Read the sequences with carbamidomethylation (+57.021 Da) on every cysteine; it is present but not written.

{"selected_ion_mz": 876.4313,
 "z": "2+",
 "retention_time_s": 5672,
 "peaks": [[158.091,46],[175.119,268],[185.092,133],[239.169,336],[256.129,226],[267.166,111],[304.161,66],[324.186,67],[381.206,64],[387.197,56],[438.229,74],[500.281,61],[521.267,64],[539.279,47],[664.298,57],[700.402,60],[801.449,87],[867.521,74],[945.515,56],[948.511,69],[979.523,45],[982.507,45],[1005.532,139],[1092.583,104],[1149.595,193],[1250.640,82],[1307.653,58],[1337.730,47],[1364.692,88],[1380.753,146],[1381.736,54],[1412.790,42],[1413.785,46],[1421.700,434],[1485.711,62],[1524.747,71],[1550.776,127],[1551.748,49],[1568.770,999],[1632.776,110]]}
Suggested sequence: [Dimethyl:2H(4)]-SFGGGTGSGFTSLLM[Oxidation]ER
Estimated confidence: strong, 90%
Mods: a deuterated dimethyl label on the N-terminus and oxidation on M15
Calculated mass: 1750.8498 Da
Mass error: -1.0 ppm
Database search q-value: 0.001
Precursor neutral mass: 1750.848 Da
Peak labels: y1-NH3 at 158.091; y1 at 175.119; a2 at 239.169; b2 at 267.166; y2 at 304.161; b3 at 324.186; b4 at 381.206; y3-CH4SO at 387.197; b5 at 438.229; y4-CH4SO at 500.281; b6-H2O at 521.267; b6 at 539.279; y6-CH4SO at 700.402; y7-CH4SO at 801.449; y8-CH4SO at 948.511; y9-CH4SO at 1005.532; y11-CH4SO at 1149.595; y12-CH4SO at 1250.640; y13-CH4SO at 1307.653; y14-CH4SO at 1364.692; y15-CH4SO at 1421.700; y15 at 1485.711; y16-CH4SO at 1568.770; y16 at 1632.776

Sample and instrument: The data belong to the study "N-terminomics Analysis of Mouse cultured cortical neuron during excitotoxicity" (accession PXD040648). Sample origin: Mus musculus. Experimental condition: strain: C57BL/6; material: primary cortical neurons (embryonic, 7 days in vitro); medium: neurobasal medium with B27; extract: N-terminal peptide enrichment (TAILS); fraction: fraction 1. Digest: trypsin. How were the spectra acquired? On LTQ Orbitrap, using HCD.